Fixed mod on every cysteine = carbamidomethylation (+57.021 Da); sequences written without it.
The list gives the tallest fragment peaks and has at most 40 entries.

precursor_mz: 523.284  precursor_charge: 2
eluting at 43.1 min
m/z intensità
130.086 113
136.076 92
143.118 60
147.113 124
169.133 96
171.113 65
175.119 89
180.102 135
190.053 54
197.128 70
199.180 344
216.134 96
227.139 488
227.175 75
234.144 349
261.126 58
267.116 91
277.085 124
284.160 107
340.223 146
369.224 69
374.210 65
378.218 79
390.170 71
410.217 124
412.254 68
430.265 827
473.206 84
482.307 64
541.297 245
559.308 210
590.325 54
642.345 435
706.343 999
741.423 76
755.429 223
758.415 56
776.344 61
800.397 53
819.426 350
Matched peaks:
- 147.113: y1+ +K
- 234.144: y2+ +S
- 430.265: y4+ +PV
- 559.308: y5+ +E
- 706.343: y6+ +M[Oxidation]
- 819.426: y7+ +I
- 410.217: y7++
- 227.139: b2+ +[Acetyl]-AL
- 340.223: b3+ +I
- 130.086: y1-NH3+
- 216.134: y2-H2O+
- 412.254: y4-H2O+
- 541.297: y5-H2O+
- 642.345: y6-CH4SO+
- 755.429: y7-CH4SO+
- 378.218: y7-CH4SO++
- 169.133: int PV-CO
- 197.128: int PV
- 199.180: int LI-CO
- 227.175: int LI
- 261.126: int IM[Oxidation]
- 277.085: int M[Oxidation]E
- 284.160: int PVS
- 374.210: int LIM[Oxidation]
- 390.170: int IM[Oxidation]E
- 473.206: int M[Oxidation]EPV
Candidate peptides: {"[Acetyl]-ALIM[Oxidation]EPVSK": "99%"}
Mods: acetylation on the N-terminus and oxidation on M4
Elemental formula: C46H80N10O15S
Intensity explained: 85%
Observed mass: 1044.553 Da
Residues the ladder does not order: A1-L2, P6-V7

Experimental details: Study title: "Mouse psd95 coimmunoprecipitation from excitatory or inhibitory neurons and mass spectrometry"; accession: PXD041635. Sample organism: Mus musculus. The sample: genotype: PSD95-GFP knock-in, Cre in CaMKII excitatory neurons; neuron type: excitatory; extract: GFP nanobody pull-down of PSD95 complexes. Peptides were produced with trypsin as the protease. Acquisition details: instrument LTQ, fragmentation HCD.